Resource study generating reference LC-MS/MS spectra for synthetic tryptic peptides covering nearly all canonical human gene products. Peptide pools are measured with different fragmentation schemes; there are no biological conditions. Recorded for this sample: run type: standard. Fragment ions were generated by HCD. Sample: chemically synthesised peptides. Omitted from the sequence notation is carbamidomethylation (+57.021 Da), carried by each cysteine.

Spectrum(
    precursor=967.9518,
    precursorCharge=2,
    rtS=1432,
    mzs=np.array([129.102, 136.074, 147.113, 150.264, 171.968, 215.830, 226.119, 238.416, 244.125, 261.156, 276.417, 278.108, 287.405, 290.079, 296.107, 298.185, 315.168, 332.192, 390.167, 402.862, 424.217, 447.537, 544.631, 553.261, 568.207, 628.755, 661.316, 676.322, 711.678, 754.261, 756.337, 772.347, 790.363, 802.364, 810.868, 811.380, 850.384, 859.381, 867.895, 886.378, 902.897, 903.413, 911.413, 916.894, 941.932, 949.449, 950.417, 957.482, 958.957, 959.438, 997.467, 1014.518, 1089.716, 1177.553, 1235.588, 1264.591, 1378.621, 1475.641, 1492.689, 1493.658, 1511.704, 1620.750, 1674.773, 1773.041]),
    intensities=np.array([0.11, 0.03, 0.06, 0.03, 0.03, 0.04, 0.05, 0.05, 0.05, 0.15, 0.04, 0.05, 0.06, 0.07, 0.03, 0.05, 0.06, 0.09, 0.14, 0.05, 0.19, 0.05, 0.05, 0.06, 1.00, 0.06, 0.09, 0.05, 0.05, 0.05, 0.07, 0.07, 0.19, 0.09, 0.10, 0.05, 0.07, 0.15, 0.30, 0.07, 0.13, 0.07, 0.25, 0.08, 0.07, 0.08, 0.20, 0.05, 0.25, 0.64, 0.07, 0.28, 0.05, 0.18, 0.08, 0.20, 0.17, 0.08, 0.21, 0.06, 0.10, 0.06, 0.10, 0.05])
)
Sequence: LSNQNNSYGTRFEYNK
Certainty: very strong
Chemical formula: C83H123N25O29
Theoretical neutral mass: 1933.8919 Da
Error: -1.4 ppm
Share of listed intensity explained: 59%
Order not shown by the fragments: T10-R11
Peaks accounted for: 129.102 = y1-H2O, 136.074 = imm. Y, 147.113 = y1, 244.125 = y2-NH3, 261.156 = y2, 315.168 = b3, 424.217 = y3, 553.261 = y4, 756.337 = b13²⁺, 802.364 = y13-NH3²⁺, 810.868 = y13²⁺, 859.381 = y14-NH3²⁺, 867.895 = y14²⁺, 886.378 = b15-NH3²⁺, 902.897 = y15-NH3²⁺, 903.413 = b8-H2O, 911.413 = y15²⁺, 957.482 = y7, 958.957 = precursor-H2O²⁺, 959.438 = precursor-NH3²⁺, 997.467 = y8-NH3, 1014.518 = y8, 1177.553 = y9, 1235.588 = b11, 1264.591 = y10, 1378.621 = y11, 1475.641 = y12-NH3, 1492.689 = y12, 1493.658 = b13-H2O, 1511.704 = b13, 1620.750 = y13, 1674.773 = b14